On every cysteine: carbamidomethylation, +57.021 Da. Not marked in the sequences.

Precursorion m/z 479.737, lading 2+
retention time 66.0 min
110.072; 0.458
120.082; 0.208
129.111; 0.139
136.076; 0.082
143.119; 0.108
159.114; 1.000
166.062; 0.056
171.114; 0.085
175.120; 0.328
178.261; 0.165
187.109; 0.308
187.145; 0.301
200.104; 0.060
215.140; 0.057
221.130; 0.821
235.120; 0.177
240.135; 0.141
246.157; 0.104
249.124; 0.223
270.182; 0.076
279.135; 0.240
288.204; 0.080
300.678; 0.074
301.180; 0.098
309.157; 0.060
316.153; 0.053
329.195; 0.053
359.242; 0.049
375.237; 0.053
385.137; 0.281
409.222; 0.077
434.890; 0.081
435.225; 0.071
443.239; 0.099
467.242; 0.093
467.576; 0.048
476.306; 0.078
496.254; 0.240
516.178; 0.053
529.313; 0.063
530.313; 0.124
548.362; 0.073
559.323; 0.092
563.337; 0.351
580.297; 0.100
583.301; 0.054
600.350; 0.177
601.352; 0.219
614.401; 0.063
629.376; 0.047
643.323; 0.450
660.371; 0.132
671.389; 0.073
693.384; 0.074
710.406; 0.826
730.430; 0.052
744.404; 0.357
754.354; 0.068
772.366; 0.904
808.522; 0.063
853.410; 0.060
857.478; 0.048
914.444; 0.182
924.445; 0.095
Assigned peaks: 175.120 -> y1, 246.157 -> y2, 409.222 -> y3, 496.254 -> y4, 643.323 -> y5, 772.366 -> y6, 187.109 -> b2, 316.153 -> b3, 754.354 -> y6-H2O, 159.114 -> a2, 120.082 -> imm. F, 136.076 -> imm. Y
Ranked matches: {"SVEFSYAR": "99%"}
Elemental formula: C43H63N11O14
Monoisotopic mass: 957.4556 Da
Intensity explained: 33%
Bond coverage: 6 of 7
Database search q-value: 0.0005
Taxon: Rhizobium etli
Precursor neutral mass: 957.459 Da
Residues the ladder does not order: S1-V2

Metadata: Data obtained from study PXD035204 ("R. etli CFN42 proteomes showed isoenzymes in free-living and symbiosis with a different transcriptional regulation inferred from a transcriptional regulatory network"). Source organism: Rhizobium etli CFN 42. Sample details: strain: CFN42; material: bacteroids from root nodules; setting: symbiosis with Phaseolus vulgaris; time: 18 days post-inoculation. The sample was digested using trypsin. Spectra from LTQ, fragmentation method HCD.